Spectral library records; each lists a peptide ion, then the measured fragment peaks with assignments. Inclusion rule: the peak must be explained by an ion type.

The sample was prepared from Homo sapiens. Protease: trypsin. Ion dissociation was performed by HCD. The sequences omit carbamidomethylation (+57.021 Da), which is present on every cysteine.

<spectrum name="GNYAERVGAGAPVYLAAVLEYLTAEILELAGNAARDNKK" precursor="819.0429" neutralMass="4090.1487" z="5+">
<mz>335.134 348.193 360.191 389.252 406.197 419.230 473.277 523.753 572.286 579.320 615.349 621.818 643.846 694.839 700.386 703.347 750.883 751.378 756.933 757.428 759.889 760.391 790.391 795.407 802.446 821.447 830.929 847.414 856.967 880.466 898.469 898.993 899.481 907.495 918.436 955.526 958.441 964.034 973.515 975.481 1001.514 1029.487 1036.554 1037.057 1044.558 1045.568 1101.078 1101.591 1110.088 1140.598 1157.632 1158.119 1166.632 1167.132 1207.648 1216.169 1216.664 1242.618 1251.696 1286.700 1287.221 1399.746 1405.682 1512.849</mz>
<intensity>84 60 171 96 73 31 72 150 65 36 258 131 97 34 138 281 35 58 114 117 160 170 34 200 63 257 255 31 411 126 61 72 64 776 56 33 53 577 191 93 63 131 33 83 213 808 106 196 917 37 196 79 593 1000 57 204 377 142 197 119 111 126 84 36</intensity>
<ann>"b3+" "internal YLA" "internal PVY" "y3+" "internal LEY" "internal YLAA" "internal PVYL" "b11++" "b12++" "y11++" "internal PVYLAA" "b13++" "y12++" "b14-NH3++" "y13++" "b14++" "b15-H2O++" "b15-NH3++" "y14++" "y14++ iso1" "b15++" "b15++ iso1" "b7+" "b16++" "y7+" "y15++" "b17++" "b8+" "y16++" "b18++" "y8-H2O+" "y17-NH3++" "y8-NH3+" "y17++" "b9+" "y18-NH3++" "b10-NH3+" "y18++" "y9+" "b10+" "b20++" "b11-NH3+" "y19-H2O++" "y19-NH3++" "y10+" "y19++" "y20-H2O++" "y20-NH3++" "y20++" "y11-NH3+" "y11+" "y21-NH3++" "y21++" "y21++ iso1" "y22-NH3++" "y22++" "y22++ iso1" "b13+" "y23++" "y12+" "y24++" "y13+" "b14+" "y14+"</ann>
</spectrum>
Estimated probability: 90%

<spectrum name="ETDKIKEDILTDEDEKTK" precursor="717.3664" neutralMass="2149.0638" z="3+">
<mz>129.103 130.087 147.114 217.085 248.162 346.127 461.155 471.233 480.242 483.226 505.304 536.778 569.297 584.819 587.310 620.330 711.361 711.693 749.376 864.399 941.458 965.445 1054.536 1060.526 1078.538</mz>
<intensity>305 57 82 60 235 79 81 136 83 83 124 72 243 76 86 97 243 350 116 253 116 1000 115 83 343</intensity>
<ann>"y1-H2O+" "y1-NH3+" "y1+" "internal TD" "y2+" "b3+" "internal TDED" "b8-H2O++" "b8++" "y8++" "y4+" "b9++" "b5-H2O+" "b10-NH3++" "b5+" "y5+" "precursor-H2O+++" "precursor-NH3+++" "y6+" "y7+" "b8-H2O+" "y8+" "b9-H2O+" "y9-H2O+" "y9+"</ann>
</spectrum>
Estimated probability: 99%